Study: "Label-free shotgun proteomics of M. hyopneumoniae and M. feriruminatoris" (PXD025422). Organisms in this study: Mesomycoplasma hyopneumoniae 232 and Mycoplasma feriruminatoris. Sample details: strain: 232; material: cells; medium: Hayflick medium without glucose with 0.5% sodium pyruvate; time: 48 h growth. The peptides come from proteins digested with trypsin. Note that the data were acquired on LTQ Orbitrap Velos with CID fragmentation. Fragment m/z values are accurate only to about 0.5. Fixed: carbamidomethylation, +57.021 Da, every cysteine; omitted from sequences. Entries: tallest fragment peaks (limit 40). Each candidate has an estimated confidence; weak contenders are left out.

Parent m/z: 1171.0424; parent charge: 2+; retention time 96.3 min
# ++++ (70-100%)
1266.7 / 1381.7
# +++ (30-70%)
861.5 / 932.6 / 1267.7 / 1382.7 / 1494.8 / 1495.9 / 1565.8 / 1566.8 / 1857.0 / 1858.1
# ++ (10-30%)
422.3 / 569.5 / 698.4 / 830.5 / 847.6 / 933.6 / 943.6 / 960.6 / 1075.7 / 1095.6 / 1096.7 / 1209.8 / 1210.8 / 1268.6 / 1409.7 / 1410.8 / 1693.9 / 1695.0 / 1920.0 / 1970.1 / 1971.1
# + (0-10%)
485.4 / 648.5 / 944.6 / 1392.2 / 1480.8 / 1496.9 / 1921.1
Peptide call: NQEIYQALDGNYAYEFGAFK - confident, 99%
PTMs: none; Chemical formula: C108H149N25O34; Matched intensity: 97%; Backbone bonds with an ion: 14 of 19; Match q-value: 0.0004; Source protein: Protein p97 cilium adhesin (P97, Q601L9); Species: Mesomycoplasma hyopneumoniae
Annotation: 422.3 is y4, 485.4 is b4, 569.5 is y5, 648.5 is b5, 698.4 is y6, 830.5 is b7-NH3, 847.6 is b7, 861.5 is y7, 932.6 is y8, 933.6 is y8 iso1, 943.6 is b8-NH3, 944.6 is b8-NH3 iso1, 960.6 is b8, 1075.7 is b9, 1095.6 is y9, 1096.7 is y9 iso1, 1209.8 is y10, 1210.8 is y10 iso1, 1266.7 is y11, 1267.7 is y11 iso1, 1381.7 is y12, 1382.7 is y12 iso1, 1409.7 is b12, 1410.8 is b12 iso1, 1480.8 is b13, 1494.8 is y13, 1495.9 is y13 iso1, 1565.8 is y14, 1566.8 is y14 iso1, 1693.9 is y15, 1695.0 is y15 iso1, 1857.0 is y16, 1858.1 is y16 iso1, 1920.0 is b16, 1921.1 is b16 iso1, 1970.1 is y17, 1971.1 is y17 iso1